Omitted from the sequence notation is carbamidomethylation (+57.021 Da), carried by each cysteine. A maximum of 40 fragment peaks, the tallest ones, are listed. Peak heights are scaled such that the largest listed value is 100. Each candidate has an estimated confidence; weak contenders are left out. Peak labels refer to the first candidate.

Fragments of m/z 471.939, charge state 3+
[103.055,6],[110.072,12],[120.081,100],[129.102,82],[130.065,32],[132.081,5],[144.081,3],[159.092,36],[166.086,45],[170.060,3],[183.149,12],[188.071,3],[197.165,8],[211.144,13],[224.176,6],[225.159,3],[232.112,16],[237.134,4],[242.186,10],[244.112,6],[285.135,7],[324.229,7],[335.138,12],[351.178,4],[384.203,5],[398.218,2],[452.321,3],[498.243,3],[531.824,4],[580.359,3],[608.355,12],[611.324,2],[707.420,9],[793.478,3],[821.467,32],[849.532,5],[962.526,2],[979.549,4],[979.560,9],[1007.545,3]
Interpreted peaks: 120.081 (immonium F), 166.086 (y1), 159.092 (immonium W), 211.144 (internal-LP), 608.355 (internal-PLIFH), 183.149 (internal-LP-CO), 110.072 (immonium H), 242.186 (b2), 707.420 (internal-PLIFHV), 285.135 (internal-FH), 324.229 (internal-LPL), 224.176 (b2-H2O), 384.203 (internal-FHV), 849.532 (b7), 237.134 (internal-HV), 351.178 (internal-HVN), 531.824 (b9 2+), 452.321 (b4), 498.243 (internal-FHVN), 225.159 (b2-NH3), 398.218 (internal-IFH)
ID: KLPLIFHVNWF [99%]
PTMs: none | Elemental formula: C73H104N16O13 | Monoisotopic mass: 1412.7969 Da | Matched intensity: 56% | Bond coverage: 5 of 10 | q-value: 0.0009 | Observed mass: 1412.795 Da | Specificity: one end was not made by the enzyme | Order taken from the database: K1-L2, P3-L4, I5-H7, V8-N9

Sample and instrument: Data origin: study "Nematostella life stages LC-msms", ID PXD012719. The sample under study is from Nematostella vectensis. Cleavage enzyme: trypsin. Acquisition was done on Q Exactive. Fragment peaks have been charge-reduced to 1+ wherever their charge could be determined.